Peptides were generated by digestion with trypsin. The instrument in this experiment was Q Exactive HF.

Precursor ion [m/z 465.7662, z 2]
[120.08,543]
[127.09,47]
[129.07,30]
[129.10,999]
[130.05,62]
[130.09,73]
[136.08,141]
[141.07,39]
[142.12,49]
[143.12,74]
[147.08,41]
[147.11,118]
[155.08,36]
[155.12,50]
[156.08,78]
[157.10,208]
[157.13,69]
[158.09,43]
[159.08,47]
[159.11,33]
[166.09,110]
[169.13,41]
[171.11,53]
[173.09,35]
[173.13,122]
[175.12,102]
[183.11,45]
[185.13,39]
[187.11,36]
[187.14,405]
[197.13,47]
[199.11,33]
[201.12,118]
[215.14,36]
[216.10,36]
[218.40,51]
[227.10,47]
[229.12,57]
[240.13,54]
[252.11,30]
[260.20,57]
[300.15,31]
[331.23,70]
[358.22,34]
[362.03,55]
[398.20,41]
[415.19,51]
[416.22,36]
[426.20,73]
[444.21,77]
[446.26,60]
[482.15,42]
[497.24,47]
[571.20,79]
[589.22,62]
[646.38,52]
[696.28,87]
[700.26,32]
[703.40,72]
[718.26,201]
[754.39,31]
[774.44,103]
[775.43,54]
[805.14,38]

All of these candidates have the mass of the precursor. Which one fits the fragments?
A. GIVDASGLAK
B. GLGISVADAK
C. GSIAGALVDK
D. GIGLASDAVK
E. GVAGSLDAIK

It is E, GVAGSLDAIK. The matched b and y ions number 3 for A, 3 for B, 1 for C, 3 for D and 8 for E.

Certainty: 0.99
Peak identities: 147.11 y1, 260.20 y2, 331.23 y3, 446.26 y4, 646.38 y6, 703.40 y7, 774.44 y8, 157.10 b2, 130.09 y1-NH3, 129.10 a2